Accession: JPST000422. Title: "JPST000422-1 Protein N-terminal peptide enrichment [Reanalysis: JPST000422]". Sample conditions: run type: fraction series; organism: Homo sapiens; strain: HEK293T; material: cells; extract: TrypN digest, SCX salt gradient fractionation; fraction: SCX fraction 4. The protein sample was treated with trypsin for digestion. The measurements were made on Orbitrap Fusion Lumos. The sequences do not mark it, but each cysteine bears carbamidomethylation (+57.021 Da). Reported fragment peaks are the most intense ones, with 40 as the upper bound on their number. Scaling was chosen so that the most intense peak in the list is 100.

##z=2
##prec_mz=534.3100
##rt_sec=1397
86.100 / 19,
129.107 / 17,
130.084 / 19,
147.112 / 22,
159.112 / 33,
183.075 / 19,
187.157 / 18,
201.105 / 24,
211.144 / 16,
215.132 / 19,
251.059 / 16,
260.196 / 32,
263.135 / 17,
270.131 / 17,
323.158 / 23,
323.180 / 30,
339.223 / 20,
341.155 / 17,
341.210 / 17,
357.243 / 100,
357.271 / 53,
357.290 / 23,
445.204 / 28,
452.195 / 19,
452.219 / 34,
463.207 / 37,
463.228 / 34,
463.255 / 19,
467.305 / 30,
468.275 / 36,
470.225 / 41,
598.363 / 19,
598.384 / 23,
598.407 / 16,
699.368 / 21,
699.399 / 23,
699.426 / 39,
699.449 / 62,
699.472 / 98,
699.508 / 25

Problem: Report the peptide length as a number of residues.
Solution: Peptide length = 10 residues.

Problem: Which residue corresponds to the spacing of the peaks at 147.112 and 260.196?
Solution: They sit 113.084 apart, and that matches leucine or isoleucine (L/I) (residue mass 113.084).

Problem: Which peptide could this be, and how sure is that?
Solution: (pyro)-QASVTLQPLK
Confidence: 0.99

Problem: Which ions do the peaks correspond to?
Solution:
* 147.112 = y1
* 260.196 = y2
* 357.243 = y3
* 598.384 = y5
* 699.449 = y6
* 183.075 = b2
* 470.225 = b5
* 130.084 = y1-NH3
* 468.275 = y4-NH3
* 341.210 = y6-H2O 2+
* 452.219 = b5-H2O

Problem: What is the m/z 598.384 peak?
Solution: It is y5 at m/z 598.384: the last 5 residues (LQPLK), charge 1+.

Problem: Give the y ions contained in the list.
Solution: y1, y2, y3, y5 and y6.

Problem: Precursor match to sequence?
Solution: From the calculated m/z, 534.3084, an error of +3.0 ppm follows.